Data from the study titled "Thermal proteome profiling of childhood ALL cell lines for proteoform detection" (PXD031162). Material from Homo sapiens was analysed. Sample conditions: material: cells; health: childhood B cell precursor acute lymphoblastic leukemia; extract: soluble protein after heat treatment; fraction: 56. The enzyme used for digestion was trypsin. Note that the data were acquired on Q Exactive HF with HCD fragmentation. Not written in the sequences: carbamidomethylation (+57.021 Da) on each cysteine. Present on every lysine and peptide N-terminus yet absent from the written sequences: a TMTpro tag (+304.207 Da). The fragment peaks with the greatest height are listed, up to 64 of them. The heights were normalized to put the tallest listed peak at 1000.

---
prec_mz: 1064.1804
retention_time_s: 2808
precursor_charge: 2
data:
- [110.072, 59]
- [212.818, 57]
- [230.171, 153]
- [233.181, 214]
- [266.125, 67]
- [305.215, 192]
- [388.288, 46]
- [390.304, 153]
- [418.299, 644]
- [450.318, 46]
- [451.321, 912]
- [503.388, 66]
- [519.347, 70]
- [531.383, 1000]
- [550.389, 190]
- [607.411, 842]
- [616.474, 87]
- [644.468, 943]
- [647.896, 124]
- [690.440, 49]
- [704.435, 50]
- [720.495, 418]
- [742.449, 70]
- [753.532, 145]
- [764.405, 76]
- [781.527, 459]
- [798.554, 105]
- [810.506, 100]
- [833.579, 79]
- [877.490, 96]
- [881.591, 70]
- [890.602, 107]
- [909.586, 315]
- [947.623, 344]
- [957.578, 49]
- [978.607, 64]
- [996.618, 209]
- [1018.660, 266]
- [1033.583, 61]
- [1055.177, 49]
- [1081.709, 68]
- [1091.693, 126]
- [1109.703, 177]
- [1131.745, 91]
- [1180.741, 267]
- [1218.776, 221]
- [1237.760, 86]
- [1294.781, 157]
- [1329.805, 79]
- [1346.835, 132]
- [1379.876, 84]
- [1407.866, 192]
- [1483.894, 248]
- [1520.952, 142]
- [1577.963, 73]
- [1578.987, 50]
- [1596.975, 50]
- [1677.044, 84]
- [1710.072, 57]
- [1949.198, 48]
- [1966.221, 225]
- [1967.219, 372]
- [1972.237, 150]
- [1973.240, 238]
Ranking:
1. LLIHQSLAGGIIGVK - confident
Calculated mass: 2126.3436 Da | Intensity explained: 82% | Backbone bonds with an ion: 14 of 14 | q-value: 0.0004 | From protein: Heterogeneous nuclear ribonucleoprotein K (HNRNPK, P61978) | Taxon: Homo sapiens | Measured neutral mass: 2126.346 Da | Order taken from the database: none
Interpreted peaks: H immonium at 110.072, int(HQ) at 266.125, intact tag at 305.215, a1 at 390.304, b1 at 418.299, y1 at 451.321, a2 at 503.388, b2 at 531.383, y2 at 550.389, y3 at 607.411, a3 at 616.474, b3 at 644.468, b10²⁺ at 647.896, b11²⁺ at 704.435, y4 at 720.495, y12²⁺ at 742.449, a4 at 753.532, b4 at 781.527, y5 at 833.579, a5 at 881.591, y6 at 890.602, b5 at 909.586, y7 at 947.623, b6-H2O at 978.607, b6 at 996.618, y8 at 1018.660, precursor-H2O²⁺ at 1055.177, a7 at 1081.709, b7-H2O at 1091.693, b7 at 1109.703, y9 at 1131.745, b8 at 1180.741, y10 at 1218.776, b9 at 1237.760, b10 at 1294.781, y11-NH3 at 1329.805, y11 at 1346.835, a11 at 1379.876, b11 at 1407.866, y12 at 1483.894, b12 at 1520.952, b13 at 1577.963, y13 at 1596.975, b14 at 1677.044, y14 at 1710.072